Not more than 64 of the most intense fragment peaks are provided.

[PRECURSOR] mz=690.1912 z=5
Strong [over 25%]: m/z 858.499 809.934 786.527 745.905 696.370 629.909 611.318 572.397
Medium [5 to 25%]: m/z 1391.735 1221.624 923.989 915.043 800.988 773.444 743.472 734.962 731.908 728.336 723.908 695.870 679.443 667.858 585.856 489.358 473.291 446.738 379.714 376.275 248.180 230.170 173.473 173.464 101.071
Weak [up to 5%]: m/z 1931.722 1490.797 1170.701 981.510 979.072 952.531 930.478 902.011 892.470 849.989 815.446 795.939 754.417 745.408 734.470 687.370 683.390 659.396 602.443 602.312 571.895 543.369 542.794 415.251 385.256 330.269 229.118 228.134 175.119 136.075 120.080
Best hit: [TMT6plex]-IRDYDLTDLGVQLDDQVDK[TMT6plex]PSLIK[TMT6plex]
Confidence: very high
Mods: a TMT 6/10/11-plex tag on the N-terminus, a TMT 6/10/11-plex tag on K19 and a TMT 6/10/11-plex tag on K24
Theoretical neutral mass: 3445.9277 Da
Matched intensity: 81%
Taxon: Chaetomium thermophilum
Measured neutral mass: 3445.920 Da
Residues whose order the peaks leave open: I1-D5, L6-D8, P20-S21
Fragment annotation: 101.071 immonium Q, 136.075 immonium Y, 228.134 int VQ, 229.118 int DL, 230.170 intact tag, 376.275 y1, 385.256 y5-NH3++, 446.738 b5++, 473.291 int DK[TMT6plex], 489.358 y2, 572.397 y6++, 602.312 b8-H2O++, 602.443 y3, 611.318 b8++, 629.909 y7++, 667.858 b9++, 679.443 y8++, 687.370 b10-H2O++, 696.370 b10++, 734.470 y9-H2O++, 734.962 y9-NH3++, 743.472 y9++, 745.905 b11++, 786.527 y5, 800.988 y10++, 809.934 b12++, 849.989 y11-NH3++, 858.499 y11++, 892.470 b5, 915.043 y12++, 923.989 b14++, 979.072 y13++, 981.510 b15++, 1221.624 b8, 1391.735 b10, 1490.797 b11

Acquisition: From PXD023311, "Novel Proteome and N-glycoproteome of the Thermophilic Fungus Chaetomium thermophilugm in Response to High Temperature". The sample material stems from Thermochaetoides thermophila. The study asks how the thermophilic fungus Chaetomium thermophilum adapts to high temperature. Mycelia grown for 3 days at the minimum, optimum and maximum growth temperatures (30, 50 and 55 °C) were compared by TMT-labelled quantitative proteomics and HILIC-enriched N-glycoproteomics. Conditions of this sample: strain: CGMCC 3.17990; material: mycelium; medium: CCM medium; time: 3 days growth; temperature: 30, 50 and 55 °C mixed in one TMT set; fraction: 4. The digestion used trypsin. Instrument: Q Exactive Plus (fragmentation by HCD).